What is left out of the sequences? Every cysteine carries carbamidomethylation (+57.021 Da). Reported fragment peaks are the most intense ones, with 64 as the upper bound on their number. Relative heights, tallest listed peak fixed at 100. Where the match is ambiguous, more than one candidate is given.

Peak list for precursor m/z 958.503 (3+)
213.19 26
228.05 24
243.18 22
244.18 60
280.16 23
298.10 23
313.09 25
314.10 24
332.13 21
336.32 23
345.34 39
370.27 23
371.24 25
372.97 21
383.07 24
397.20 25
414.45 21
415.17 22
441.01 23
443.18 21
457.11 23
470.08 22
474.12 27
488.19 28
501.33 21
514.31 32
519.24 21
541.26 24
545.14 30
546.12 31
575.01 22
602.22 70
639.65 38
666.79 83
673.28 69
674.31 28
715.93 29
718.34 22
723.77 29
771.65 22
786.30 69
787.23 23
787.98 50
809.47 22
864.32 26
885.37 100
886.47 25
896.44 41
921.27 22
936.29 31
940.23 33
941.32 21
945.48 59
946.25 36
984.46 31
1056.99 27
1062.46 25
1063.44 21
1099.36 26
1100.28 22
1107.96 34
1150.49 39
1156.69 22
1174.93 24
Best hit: VPTVQEIADHLEIEAEDVVLAQEAVR
P(correct): 99%
Intensity explained: 42%
Bond coverage: 13 of 25
Species: Bacillus subtilis
Order taken from the database: V1-T3, E6-E12, A15-E16, E23-R26
Fragment assignments: y4 474.12, y5 602.22, y6 673.28, y7 786.30, y8 885.37, y8^2 443.18, y9 984.46, y10 1099.36, y21^2 1174.93, b3 298.10, b4 397.20, b12^2 666.79, b13^2 723.77, b14^2 787.98, b17^2 945.48, y4-17 457.11, a10 1062.46, y6+i 674.31, y7+i 787.23, y8+i 886.47, y10+i 1100.28

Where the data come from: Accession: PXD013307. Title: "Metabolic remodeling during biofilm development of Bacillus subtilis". In terms of species, the sample is from Bacillus subtilis subsp. subtilis NCIB 3610 = ATCC 6051 = DSM 10. Recorded for this sample: strain: NCIB 3610; material: pellicle biofilm cells; time: 28 h. The sample was digested using trypsin. Fragmentation | HCD. The fragment scans are low resolution (about ±0.5 m/z).